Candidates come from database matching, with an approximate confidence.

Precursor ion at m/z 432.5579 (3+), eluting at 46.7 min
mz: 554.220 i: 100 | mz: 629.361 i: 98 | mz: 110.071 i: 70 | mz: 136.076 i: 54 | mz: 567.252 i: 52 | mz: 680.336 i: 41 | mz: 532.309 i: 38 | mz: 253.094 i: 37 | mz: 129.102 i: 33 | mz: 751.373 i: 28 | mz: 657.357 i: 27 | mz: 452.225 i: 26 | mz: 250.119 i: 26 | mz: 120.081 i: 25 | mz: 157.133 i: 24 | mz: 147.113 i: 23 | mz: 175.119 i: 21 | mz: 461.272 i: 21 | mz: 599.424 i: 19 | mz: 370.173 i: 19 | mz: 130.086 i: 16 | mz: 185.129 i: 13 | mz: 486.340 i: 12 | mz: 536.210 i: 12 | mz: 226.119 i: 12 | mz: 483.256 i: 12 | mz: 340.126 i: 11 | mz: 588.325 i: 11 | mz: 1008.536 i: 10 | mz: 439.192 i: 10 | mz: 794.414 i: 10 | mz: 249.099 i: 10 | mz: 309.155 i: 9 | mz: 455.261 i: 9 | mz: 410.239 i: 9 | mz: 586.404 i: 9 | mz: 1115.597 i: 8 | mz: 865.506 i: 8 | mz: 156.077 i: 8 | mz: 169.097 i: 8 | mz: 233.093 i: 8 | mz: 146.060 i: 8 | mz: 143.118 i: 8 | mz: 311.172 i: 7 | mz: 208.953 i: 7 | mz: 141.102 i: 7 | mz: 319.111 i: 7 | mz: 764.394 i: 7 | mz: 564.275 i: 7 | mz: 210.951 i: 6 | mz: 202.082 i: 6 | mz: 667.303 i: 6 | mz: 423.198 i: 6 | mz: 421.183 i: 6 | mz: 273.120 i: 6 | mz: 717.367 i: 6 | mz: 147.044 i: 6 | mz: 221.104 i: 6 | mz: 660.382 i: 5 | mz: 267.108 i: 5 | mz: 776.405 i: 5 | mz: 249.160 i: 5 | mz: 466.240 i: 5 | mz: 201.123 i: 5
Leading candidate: HDSVDIPASNIK, probability 0.99
Precursor error: +0.1 ppm; Bond coverage: 8 of 11; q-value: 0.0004
Peak identities: 110.071 [Imm-H], 129.102 [y(1)-H2O], 130.086 [y(1)-NH3], 147.113 [y(1)], 253.094 [b(2)], 273.120 [internal ASN], 340.126 [b(3)], 370.173 [internal PASN], 421.183 [b(4)-H2O], 439.192 [b(4)], 461.272 [y(4)], 483.256 [internal PASNI], 532.309 [y(5)], 536.210 [b(5)-H2O], 554.220 [b(5)], 629.361 [y(6)], 667.303 [b(6)]

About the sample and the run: Peptides were generated by digestion with trypsin. Acquired on Orbitrap Exploris 480.